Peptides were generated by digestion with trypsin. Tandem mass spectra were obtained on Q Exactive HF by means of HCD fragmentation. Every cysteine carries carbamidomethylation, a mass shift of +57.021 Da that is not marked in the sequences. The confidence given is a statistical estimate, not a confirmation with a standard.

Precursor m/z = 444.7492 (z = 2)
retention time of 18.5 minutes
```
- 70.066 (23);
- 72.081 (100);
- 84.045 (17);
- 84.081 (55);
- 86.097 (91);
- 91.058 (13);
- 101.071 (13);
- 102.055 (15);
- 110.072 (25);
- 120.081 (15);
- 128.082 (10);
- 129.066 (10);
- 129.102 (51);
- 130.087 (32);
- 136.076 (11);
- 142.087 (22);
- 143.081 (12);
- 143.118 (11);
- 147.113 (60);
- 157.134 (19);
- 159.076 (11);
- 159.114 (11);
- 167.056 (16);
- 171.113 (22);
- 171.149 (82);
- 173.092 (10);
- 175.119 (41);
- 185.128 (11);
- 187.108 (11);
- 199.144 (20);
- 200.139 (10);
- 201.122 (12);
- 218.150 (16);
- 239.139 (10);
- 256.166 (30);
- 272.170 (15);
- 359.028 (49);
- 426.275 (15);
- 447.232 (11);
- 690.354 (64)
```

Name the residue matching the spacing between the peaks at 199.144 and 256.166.
They sit 57.022 apart, and that matches glycine (G) (residue mass 57.021).

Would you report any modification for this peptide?
No modifications to list.

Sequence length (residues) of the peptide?
It contains 9 residues.

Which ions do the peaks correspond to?
V immonium: 72.081
a2: 171.149
y1: 175.119
b2: 199.144
b3: 256.166
y4: 447.232
y7: 690.354

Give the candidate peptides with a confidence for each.
* VVGSVSNAR [98%]

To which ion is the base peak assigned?
It is V immonium at m/z 72.081: the immonium ion of valine.

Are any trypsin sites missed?
None.

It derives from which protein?
Anamorsin homolog (T20B12.7, P41847, Caenorhabditis elegans), residues 34 to 42.

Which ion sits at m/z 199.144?
m/z 199.144 corresponds to b2, i.e. the first 2 residues (VV), charge 1+.